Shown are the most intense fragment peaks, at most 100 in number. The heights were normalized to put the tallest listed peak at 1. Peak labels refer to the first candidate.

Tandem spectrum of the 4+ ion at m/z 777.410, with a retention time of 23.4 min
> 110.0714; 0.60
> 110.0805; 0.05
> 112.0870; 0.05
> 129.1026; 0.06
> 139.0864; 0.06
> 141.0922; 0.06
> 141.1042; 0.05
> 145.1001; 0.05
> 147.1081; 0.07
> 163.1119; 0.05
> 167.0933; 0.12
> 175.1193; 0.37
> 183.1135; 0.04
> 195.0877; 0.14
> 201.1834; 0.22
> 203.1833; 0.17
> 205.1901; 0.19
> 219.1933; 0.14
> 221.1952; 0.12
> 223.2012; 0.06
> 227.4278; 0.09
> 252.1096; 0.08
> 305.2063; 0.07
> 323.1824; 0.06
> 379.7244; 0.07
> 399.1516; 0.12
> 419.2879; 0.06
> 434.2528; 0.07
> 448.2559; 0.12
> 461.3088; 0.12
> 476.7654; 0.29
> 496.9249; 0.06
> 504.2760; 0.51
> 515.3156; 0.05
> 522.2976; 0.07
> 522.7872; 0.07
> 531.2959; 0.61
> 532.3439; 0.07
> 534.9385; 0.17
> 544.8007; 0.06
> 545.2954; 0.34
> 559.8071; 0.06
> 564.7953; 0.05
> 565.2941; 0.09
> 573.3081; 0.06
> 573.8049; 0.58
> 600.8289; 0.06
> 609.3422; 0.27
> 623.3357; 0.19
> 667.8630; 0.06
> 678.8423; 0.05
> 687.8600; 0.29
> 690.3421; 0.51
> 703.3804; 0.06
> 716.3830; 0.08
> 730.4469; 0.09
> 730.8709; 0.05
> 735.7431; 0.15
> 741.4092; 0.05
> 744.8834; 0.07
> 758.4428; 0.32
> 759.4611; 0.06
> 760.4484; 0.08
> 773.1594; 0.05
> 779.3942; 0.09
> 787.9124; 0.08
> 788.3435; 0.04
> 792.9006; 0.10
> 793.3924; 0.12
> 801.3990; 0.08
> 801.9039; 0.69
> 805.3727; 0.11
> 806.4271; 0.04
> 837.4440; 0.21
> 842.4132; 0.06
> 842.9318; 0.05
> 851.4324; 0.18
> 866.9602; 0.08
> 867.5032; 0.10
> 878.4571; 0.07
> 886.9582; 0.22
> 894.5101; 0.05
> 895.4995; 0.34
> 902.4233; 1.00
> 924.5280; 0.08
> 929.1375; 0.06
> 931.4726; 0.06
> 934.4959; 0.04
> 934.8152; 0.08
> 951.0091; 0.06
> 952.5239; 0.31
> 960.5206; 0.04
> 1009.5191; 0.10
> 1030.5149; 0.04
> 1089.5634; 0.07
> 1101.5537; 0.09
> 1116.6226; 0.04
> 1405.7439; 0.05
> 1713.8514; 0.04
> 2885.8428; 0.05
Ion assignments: [(175.1193, "y1"), (504.2760, "y4"), (690.3421, "y6"), (805.3727, "y7"), (902.4233, "y8"), (667.8630, "y9^2+"), (1405.7439, "y10"), (703.3804, "y10^2+"), (866.9602, "y14^2+"), (931.4726, "y15^2+"), (1009.5191, "y17^2+"), (461.3088, "b1"), (532.3439, "b2"), (758.4428, "b4"), (379.7244, "b4^2+"), (895.4995, "b5"), (448.2559, "b5^2+"), (952.5239, "b6"), (476.7654, "b6^2+"), (545.2954, "b7^2+"), (573.8049, "b8^2+"), (623.3357, "b9^2+"), (687.8600, "b10^2+"), (716.3830, "b11^2+"), (744.8834, "b12^2+"), (496.9249, "b12^3+"), (801.9039, "b13^2+"), (534.9385, "b13^3+"), (851.4324, "b14^2+"), (886.9582, "b15^2+"), (735.7431, "b16^3+"), (806.4271, "b18^3+"), (788.3435, "y7-17"), (515.3156, "b2-17"), (741.4092, "b4-17"), (564.7953, "b8-18^2+"), (565.2941, "b8-17^2+"), (792.9006, "b13-18^2+"), (793.3924, "b13-17^2+"), (842.9318, "b14-17^2+"), (878.4571, "b15-17^2+"), (730.4469, "a4"), (867.5032, "a5"), (924.5280, "a6"), (773.1594, "parent-17^4+"), (167.0933, "int(HG-28)"), (195.0877, "int(HG)"), (252.1096, "int(GHG)"), (399.1516, "int(PDAD)"), (110.0714, "imm. H"), (112.0870, "imm. R-17")]
Rank 1: (itraq8)-RAPEHGHGVEGGNVAK(itraq8)PDADVTER (confidence 0.99)
Modifications: an iTRAQ 8-plex tag on the N-terminus and an iTRAQ 8-plex tag on K16 | Calculated mass: 3105.6165 Da | Cleavages seen: 19 of 23 | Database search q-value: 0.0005

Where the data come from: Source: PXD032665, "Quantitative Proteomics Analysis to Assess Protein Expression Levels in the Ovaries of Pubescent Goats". Sample origin: Capra hircus. Experimental condition: strain: Anhui white goat; material: ovary; itraq mix: prepubertal and pubertal ovaries. Enzyme used for proteolysis: trypsin. Analysis was carried out on Q Exactive HF.